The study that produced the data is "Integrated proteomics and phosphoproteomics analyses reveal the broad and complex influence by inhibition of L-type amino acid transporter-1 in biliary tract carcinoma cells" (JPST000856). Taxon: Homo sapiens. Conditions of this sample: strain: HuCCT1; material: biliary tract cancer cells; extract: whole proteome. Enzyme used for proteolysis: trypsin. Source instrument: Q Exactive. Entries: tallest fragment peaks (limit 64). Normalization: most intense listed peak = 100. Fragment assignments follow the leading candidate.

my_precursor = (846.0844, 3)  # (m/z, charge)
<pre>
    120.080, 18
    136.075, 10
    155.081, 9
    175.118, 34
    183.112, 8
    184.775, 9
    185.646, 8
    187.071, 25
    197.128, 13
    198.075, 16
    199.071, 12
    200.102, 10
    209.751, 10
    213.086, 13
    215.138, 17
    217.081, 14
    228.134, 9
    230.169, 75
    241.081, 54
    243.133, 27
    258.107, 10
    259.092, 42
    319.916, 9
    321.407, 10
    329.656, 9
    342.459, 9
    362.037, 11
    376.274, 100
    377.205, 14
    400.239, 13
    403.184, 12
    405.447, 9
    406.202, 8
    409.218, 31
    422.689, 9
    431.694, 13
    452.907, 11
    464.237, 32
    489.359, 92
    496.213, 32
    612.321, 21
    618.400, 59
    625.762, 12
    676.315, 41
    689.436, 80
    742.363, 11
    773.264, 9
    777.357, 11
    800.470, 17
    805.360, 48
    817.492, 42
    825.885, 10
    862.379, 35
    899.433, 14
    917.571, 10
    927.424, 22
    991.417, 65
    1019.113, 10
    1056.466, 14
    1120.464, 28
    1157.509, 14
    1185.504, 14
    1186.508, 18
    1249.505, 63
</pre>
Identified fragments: 187.071: EG internal, 200.102: QA internal, 213.086: PD internal, 215.138: EL-CO internal, 228.134: VQ internal, 230.169: whole tag, 241.081: Q[Deamidated]E-H2O internal, 243.133: EL internal, 259.092: Q[Deamidated]E internal, 376.274: y1+, 377.205: b1+, 400.239: b2-CH4SO+, 464.237: b2+, 489.359: y2+, 612.321: b4-CH4SO+, 618.400: y3+, 676.315: b4+, 689.436: y4+, 800.470: y5-NH3+, 805.360: b5+, 817.492: y5+, 862.379: b6+, 927.424: b7-CH4SO+, 991.417: b7+, 1056.466: b8-CH4SO+, 1120.464: b8+, 1185.504: b9-CH4SO+, 1186.508: b9-CH4SO+ isotope, 1249.505: b9+
Candidates:
1. [TMT6plex]-M[Oxidation]SPDEGQ[Deamidated]EELEEVQAELK[TMT6plex] (99%)
Modifications: a TMT 6/10/11-plex tag on the N-terminus, oxidation on M1, deamidation on Q7 and a TMT 6/10/11-plex tag on K18; Explained intensity: 71%; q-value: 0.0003; Protein: Putative divalent cation/proton antiporter TMEM165 (TMEM165, Q9HC07); Position in protein: 181-198